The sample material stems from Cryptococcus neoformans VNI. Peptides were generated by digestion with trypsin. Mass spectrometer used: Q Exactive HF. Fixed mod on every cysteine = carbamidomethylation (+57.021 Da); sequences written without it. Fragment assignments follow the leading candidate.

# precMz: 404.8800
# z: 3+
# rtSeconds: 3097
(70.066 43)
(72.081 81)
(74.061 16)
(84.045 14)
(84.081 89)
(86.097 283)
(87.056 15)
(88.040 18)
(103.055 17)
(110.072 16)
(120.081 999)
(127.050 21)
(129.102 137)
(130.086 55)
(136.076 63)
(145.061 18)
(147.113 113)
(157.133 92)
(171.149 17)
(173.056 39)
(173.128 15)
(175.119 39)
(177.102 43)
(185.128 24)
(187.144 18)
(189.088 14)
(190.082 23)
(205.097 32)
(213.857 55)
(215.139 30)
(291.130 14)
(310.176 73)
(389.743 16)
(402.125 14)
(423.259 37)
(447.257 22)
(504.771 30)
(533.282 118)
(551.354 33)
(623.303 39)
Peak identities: 74.061 [y1 2+], 84.081 [immonium K-NH3], 86.097 [immonium L/I], 87.056 [immonium N], 88.040 [immonium D], 120.081 [immonium F], 129.102 [y1-H2O], 130.086 [y1-NH3], 136.076 [immonium Y], 145.061 [internal GD-CO], 147.113 [y1], 173.056 [internal GD], 177.102 [a2], 205.097 [b2], 310.176 [y2], 389.743 [y6 2+], 402.125 [internal GDDN], 423.259 [y3], 447.257 [y7 2+], 504.771 [y8 2+], 533.282 [y9 2+], 551.354 [y4]
Shortlist:
1. FGDDNIKIYK (prob. 0.99)
Elemental formula: C56H85N13O17
Explained intensity: 80%
Bond coverage: 8 of 9
Organism: Cryptococcus neoformans